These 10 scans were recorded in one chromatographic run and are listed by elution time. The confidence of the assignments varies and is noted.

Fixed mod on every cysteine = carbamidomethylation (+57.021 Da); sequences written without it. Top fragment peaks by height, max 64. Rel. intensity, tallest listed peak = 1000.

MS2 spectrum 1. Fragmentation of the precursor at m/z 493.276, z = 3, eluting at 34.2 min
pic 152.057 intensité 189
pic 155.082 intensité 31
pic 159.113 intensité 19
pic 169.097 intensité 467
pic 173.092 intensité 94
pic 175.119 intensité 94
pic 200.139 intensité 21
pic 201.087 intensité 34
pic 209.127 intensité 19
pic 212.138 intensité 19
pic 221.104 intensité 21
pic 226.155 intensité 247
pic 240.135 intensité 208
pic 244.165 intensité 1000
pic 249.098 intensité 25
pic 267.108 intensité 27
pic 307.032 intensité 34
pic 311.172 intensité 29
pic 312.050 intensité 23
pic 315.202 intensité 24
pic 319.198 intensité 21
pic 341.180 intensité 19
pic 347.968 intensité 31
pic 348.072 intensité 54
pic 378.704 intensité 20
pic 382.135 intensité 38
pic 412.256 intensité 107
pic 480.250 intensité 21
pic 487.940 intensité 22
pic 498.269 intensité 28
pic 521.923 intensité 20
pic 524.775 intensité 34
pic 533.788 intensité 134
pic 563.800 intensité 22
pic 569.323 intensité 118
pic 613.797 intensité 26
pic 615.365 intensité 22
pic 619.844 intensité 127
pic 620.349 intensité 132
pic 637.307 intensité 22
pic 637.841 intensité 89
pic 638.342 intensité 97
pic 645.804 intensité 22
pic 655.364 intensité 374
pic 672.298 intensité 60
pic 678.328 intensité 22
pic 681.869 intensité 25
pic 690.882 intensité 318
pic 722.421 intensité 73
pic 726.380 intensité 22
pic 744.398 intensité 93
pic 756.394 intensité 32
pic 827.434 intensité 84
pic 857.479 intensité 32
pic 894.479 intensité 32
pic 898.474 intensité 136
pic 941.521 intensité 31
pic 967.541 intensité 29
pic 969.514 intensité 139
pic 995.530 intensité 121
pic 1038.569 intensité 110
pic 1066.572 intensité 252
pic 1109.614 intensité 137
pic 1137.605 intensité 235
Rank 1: PAATSTARPAAAPAPK (confidence 0.90)
Modifications: none | Elemental formula: C64H108N20O20 | Theoretical neutral mass: 1476.8049 Da
Peak identities: int(AT-H2O) = 155.082 | b2 = 169.097 | int(AT) = 173.092 | a3 = 212.138 | y2-H2O = 226.155 | b3 = 240.135 | y2 = 244.165 | int(PAAA) = 311.172 | y3 = 315.202 | b4 = 341.180 | b8^2 = 378.704 | y4 = 412.256 | b11^2 = 498.269 | b12-H2O^2 = 524.775 | b12^2 = 533.788 | y12^2 = 569.323 | y13^2 = 619.844 | y13^2 isotope = 620.349 | y14^2 = 655.364 | y15^2 = 690.882 | y8 = 722.421 | b8 = 756.394 | b11 = 995.530 | a12 = 1038.569 | b12 = 1066.572

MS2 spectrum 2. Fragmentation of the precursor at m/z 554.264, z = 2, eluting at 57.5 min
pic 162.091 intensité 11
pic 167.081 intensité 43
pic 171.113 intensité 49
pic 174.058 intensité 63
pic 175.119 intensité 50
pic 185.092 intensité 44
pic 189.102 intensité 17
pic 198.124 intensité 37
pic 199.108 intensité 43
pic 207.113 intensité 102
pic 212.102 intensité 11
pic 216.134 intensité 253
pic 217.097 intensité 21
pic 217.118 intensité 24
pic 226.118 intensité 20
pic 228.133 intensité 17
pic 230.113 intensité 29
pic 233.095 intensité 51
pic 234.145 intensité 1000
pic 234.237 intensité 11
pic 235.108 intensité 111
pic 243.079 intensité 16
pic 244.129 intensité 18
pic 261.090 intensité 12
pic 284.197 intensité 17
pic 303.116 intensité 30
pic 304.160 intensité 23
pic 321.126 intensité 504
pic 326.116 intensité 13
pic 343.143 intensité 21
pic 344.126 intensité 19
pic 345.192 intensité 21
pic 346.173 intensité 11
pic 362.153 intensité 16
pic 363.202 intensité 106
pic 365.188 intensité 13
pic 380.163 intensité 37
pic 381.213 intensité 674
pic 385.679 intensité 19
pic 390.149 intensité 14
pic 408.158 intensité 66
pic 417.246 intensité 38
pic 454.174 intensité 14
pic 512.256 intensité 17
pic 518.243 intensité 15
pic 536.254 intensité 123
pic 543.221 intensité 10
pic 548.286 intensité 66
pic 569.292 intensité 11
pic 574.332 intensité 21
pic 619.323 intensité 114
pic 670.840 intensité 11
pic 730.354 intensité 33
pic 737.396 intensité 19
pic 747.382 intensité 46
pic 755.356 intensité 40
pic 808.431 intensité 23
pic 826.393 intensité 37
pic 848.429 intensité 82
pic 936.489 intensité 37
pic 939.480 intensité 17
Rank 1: QMTGVGDMIR (confidence 0.45)
Peak identities: y1 = 175.119 | b2-NH3 = 243.079 | b3-H2O = 343.143 | b3-NH3 = 344.126 | y7-H2O^2 = 365.188 | y7-NH3 = 730.354 | y7 = 747.382 | y8 = 848.429

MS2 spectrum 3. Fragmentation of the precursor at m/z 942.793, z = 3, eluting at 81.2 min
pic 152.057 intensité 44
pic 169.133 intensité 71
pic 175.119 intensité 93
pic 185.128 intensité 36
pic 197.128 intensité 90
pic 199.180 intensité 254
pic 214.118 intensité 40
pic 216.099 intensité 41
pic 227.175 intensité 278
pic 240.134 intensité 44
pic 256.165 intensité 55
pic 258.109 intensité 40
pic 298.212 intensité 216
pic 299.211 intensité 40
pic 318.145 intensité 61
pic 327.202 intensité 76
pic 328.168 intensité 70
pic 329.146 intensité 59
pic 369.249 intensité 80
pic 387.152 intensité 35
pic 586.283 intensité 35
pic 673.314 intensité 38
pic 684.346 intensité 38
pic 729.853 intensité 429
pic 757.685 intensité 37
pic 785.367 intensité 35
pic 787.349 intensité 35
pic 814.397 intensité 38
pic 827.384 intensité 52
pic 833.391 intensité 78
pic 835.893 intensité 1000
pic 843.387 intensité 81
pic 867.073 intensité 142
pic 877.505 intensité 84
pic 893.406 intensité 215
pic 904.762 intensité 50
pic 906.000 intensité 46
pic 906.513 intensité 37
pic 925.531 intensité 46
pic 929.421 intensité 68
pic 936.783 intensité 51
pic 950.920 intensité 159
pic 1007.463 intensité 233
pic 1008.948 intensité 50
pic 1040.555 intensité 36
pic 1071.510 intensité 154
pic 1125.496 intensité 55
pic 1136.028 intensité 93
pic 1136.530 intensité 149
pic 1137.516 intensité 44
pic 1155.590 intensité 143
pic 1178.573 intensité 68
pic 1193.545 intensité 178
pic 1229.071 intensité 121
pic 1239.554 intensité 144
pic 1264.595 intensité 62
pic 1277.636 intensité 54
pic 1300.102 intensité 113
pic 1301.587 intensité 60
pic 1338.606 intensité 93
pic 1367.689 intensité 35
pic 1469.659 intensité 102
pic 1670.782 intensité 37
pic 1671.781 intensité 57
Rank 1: unassigned

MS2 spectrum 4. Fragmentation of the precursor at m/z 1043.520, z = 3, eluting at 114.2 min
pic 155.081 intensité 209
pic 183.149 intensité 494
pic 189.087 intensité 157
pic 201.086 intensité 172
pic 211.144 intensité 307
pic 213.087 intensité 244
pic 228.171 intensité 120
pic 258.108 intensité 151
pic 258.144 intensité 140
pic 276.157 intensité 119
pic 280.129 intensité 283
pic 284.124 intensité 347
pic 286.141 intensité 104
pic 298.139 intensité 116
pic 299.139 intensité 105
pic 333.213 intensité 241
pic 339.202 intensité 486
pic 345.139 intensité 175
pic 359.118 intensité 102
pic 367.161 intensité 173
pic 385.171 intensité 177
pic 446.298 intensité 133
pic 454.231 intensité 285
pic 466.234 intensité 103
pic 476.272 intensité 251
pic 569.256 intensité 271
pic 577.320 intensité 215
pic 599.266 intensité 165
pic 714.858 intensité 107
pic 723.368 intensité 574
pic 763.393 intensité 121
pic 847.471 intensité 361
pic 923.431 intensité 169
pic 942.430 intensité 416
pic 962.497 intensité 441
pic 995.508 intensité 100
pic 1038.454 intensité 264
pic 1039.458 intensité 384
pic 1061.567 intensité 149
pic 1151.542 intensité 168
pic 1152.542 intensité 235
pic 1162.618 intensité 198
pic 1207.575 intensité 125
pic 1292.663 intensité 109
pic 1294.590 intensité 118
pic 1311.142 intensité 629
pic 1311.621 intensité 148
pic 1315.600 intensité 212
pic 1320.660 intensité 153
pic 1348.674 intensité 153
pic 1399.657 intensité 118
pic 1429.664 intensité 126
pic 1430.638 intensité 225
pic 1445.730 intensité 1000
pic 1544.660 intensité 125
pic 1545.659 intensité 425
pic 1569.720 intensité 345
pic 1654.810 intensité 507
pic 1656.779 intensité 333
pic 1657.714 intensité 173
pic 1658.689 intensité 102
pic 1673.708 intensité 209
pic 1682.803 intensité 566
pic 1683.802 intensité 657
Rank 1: no confident match
Seems to contain ions of: STSSPDIYTRGEAFGIPGETVDGMNVLSVK (3+), giving b2 = 189.087 | y3 = 333.213 | y4 = 446.298 | y8 = 847.471 | y9 = 962.497 | y10 = 1061.567 | y11 = 1162.618 | b12 = 1294.590 | y13 = 1348.674 | y14 = 1445.730 | b15 = 1569.720 | b16 = 1682.803

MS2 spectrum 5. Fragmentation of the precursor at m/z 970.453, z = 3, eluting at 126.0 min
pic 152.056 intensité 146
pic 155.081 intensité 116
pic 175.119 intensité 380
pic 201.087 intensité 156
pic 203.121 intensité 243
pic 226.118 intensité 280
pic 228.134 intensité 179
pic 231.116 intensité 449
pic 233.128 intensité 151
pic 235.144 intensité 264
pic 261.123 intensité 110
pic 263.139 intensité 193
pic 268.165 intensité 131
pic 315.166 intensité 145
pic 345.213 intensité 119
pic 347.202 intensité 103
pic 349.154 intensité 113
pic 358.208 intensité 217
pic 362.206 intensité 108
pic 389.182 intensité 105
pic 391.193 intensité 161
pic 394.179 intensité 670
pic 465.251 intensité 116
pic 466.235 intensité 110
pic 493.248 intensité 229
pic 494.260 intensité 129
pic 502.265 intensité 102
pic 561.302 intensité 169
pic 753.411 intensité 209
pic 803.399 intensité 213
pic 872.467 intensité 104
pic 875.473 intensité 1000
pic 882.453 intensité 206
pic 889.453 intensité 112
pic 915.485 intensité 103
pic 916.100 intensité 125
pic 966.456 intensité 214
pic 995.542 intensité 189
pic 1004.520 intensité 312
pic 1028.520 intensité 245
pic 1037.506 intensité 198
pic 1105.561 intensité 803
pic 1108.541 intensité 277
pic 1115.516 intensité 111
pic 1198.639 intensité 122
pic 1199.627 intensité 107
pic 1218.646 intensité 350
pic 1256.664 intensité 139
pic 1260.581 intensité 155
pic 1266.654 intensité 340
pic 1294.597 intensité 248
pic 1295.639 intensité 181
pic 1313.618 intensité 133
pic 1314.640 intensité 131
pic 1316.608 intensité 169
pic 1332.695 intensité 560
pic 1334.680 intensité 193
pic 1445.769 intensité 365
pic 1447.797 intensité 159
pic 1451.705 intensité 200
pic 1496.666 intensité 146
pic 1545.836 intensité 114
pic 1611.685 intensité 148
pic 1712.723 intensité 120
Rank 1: not identified
Seems to contain ions of: MVYVLNLTEPNGLFTAR (2+), giving y1 = 175.119 | b2 = 231.116 | y3 = 347.202 | b3 = 394.179 | b4 = 493.248 | y8 = 875.473 | y9 = 1004.520 | y10 = 1105.561 | y11 = 1218.646 | y12 = 1332.695 | y13 = 1445.769

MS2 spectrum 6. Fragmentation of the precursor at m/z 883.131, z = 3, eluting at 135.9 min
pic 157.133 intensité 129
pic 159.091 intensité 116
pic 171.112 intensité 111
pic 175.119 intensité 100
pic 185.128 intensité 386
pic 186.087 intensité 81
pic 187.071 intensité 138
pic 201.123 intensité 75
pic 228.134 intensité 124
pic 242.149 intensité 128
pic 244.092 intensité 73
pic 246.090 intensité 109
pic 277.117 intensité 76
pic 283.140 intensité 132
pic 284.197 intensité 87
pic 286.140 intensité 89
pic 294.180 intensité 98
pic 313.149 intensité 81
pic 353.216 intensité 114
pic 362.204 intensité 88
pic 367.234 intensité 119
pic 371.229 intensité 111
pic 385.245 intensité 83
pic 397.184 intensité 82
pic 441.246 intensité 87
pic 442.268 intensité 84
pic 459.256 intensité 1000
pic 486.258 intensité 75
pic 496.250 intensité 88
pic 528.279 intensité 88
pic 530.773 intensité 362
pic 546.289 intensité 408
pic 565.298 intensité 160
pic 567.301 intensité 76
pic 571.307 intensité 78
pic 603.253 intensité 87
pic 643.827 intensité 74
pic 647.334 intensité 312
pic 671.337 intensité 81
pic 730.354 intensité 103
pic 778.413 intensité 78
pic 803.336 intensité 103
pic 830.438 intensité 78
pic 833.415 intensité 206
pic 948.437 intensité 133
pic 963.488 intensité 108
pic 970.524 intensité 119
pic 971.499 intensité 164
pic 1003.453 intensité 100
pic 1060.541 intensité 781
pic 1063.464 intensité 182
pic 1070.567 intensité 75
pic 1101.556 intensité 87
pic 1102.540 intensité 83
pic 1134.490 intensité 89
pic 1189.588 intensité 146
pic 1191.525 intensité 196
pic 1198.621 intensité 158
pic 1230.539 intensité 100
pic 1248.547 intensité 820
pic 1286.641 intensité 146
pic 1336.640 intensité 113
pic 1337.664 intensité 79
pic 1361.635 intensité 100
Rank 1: unassigned
Seems to contain ions of: IAVSLAEGTQMNAIGGADDWTSPGGTK (3+), giving b2 = 185.128 | b3 = 284.197 | y4 = 362.204 | b4 = 371.229 | y5 = 459.256 | y6 = 546.289 | y7 = 647.334 | y8 = 833.415 | y9 = 948.437 | b10 = 970.524 | y10 = 1063.464 | b11 = 1101.556 | y12 = 1191.525 | y13 = 1248.547 | b13 = 1286.641 | y14 = 1361.635

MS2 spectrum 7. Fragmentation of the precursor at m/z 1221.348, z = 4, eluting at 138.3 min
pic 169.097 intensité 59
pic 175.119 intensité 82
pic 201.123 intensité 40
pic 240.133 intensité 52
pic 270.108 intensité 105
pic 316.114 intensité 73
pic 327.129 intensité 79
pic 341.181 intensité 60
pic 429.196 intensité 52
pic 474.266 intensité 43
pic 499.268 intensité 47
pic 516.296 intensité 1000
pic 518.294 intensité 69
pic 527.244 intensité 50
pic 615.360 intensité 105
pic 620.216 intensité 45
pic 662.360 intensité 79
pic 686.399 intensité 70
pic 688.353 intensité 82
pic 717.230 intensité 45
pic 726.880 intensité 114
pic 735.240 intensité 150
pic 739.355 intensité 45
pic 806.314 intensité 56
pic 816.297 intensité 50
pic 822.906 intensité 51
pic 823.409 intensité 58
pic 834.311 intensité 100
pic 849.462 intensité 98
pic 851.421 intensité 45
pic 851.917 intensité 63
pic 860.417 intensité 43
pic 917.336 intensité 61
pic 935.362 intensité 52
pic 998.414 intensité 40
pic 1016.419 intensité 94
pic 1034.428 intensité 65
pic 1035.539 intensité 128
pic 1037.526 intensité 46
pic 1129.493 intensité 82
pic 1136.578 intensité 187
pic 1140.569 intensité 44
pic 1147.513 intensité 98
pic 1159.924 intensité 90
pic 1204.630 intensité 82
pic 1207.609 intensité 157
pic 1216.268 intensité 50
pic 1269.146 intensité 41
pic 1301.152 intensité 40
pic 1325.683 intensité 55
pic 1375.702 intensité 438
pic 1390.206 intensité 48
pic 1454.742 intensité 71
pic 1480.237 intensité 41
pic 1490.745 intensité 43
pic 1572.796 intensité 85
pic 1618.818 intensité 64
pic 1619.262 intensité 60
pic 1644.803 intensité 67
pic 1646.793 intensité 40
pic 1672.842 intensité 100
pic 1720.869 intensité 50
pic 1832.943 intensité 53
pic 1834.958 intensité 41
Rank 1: no confident match

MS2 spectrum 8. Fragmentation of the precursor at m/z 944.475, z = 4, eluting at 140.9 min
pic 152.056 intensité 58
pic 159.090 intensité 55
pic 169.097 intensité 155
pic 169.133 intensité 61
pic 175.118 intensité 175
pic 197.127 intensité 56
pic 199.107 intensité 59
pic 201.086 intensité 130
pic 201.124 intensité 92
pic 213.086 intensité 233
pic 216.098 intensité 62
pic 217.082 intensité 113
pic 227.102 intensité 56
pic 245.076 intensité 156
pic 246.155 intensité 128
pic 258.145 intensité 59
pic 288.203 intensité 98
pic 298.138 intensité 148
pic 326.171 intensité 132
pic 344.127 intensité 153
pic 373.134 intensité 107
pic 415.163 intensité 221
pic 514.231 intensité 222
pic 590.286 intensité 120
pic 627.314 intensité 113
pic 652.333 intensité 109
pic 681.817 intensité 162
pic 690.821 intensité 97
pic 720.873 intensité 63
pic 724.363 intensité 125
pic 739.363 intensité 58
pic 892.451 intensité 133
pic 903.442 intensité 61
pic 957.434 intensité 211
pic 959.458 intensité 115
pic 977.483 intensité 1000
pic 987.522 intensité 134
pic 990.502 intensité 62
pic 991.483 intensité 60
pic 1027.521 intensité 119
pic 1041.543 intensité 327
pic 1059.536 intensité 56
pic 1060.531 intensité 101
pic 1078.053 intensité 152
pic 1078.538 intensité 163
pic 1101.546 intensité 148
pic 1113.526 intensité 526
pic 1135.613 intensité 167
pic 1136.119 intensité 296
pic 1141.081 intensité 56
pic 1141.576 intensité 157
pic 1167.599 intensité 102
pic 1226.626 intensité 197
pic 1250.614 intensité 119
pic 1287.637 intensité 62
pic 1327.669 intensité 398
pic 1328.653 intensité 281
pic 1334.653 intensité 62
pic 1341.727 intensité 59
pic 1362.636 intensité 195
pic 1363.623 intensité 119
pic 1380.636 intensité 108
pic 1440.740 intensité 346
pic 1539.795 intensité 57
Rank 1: not identified

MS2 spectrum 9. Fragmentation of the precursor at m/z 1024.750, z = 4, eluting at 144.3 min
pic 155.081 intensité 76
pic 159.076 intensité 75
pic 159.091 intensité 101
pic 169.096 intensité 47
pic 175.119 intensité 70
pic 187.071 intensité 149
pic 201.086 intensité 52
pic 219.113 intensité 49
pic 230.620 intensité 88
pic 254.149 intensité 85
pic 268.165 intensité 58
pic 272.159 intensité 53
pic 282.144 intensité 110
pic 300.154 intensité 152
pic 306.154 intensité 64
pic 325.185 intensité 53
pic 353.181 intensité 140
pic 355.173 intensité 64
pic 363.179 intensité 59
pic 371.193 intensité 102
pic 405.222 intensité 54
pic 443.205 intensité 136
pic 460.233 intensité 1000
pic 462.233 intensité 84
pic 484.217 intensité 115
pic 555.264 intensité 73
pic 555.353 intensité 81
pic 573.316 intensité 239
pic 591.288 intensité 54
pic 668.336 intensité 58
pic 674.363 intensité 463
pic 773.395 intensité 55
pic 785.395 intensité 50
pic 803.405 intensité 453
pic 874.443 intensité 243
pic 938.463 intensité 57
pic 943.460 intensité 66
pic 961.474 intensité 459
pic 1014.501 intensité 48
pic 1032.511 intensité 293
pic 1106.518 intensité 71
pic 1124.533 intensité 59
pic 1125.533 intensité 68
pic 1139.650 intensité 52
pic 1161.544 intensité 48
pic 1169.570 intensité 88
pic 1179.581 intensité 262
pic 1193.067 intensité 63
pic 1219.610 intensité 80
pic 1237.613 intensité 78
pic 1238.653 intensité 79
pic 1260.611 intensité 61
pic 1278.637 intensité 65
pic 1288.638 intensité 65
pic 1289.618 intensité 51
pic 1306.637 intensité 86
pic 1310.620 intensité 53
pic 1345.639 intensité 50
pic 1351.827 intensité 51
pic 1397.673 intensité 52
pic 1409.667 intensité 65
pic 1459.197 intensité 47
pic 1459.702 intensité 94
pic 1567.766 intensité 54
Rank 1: no peptide assigned

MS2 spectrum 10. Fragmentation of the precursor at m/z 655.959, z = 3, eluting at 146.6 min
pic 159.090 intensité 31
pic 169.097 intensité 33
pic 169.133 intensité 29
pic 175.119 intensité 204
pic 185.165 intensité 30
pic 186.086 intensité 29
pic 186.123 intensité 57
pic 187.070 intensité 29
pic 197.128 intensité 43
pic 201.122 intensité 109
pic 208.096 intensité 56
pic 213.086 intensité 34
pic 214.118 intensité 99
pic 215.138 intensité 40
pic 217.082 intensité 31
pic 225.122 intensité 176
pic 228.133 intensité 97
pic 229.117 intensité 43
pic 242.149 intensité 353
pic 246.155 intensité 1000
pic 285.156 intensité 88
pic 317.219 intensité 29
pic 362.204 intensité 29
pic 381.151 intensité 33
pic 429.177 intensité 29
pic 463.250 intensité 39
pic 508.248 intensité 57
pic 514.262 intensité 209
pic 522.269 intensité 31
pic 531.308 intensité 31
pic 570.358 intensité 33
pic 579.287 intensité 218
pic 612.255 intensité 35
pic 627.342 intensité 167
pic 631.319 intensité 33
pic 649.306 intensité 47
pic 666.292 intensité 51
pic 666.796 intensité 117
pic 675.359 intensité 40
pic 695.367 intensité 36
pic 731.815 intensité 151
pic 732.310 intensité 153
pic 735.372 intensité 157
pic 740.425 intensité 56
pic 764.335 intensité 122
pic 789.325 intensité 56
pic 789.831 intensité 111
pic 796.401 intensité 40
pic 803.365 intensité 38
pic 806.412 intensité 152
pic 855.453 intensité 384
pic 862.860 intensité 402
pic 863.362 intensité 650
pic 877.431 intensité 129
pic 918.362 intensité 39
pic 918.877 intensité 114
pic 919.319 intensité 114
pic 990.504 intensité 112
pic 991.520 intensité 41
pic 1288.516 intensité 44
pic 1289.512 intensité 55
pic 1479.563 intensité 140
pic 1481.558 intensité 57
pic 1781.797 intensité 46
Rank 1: unknown
Seems to contain ions of: LREDILDLGQADGHVLIDGETGTGK (4+), giving y4 = 362.204 | y5 = 463.250 | b4 = 514.262 | b5 = 627.342 | b6 = 740.425 | b7 = 855.453 | y9 = 877.431 | y10 = 990.504

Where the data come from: Species in the dataset: Alteromonas macleodii and Ruegeria pomeroyi DSS-3. Conditions of this sample: strain: DSS-3; material: cells; medium: glucose + acetate. The digestion used trypsin. Mass spectrometer: Orbitrap Fusion.